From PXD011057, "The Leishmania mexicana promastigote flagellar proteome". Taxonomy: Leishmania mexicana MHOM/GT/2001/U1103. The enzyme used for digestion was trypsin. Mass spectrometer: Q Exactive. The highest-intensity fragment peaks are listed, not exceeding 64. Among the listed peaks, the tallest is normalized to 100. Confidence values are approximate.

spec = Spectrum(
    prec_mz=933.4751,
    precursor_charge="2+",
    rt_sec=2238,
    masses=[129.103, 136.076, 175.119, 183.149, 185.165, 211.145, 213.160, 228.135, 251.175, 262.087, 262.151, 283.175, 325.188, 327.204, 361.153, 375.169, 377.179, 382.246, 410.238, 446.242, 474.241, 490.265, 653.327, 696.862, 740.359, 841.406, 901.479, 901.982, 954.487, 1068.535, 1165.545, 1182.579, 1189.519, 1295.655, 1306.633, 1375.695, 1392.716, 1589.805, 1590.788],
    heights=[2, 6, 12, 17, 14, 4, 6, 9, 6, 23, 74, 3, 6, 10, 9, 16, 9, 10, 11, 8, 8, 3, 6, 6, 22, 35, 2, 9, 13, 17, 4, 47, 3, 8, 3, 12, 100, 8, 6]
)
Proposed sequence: VLGGM[+15.9949]PINNLTSYLDSR [99%]
PTMs: oxidation on M5
Theoretical neutral mass: 1864.9353 Da
Matched intensity: 91%
Protein's organism: Leishmania mexicana
Observed mass: 1864.936 Da
Ion assignments:
imm Y	136.076
y1	175.119
int(PI-CO)	183.149
a2	185.165
int(PI)	211.145
b2	213.160
int(IN)	228.135
int(GGM[+15.9949])	262.087
y2	262.151
int(PIN)	325.188
b4	327.204
int(LGGM[+15.9949])	375.169
y3	377.179
b5-CH4SO	410.238
a5	446.242
b5	474.241
y4	490.265
y5	653.327
y12²⁺	696.862
y6	740.359
y7	841.406
precursor-CH4SO²⁺	901.479
y8	954.487
y9	1068.535
y10-NH3	1165.545
y10	1182.579
y11	1295.655
y12-NH3	1375.695
y12	1392.716
y15-CH4SO	1589.805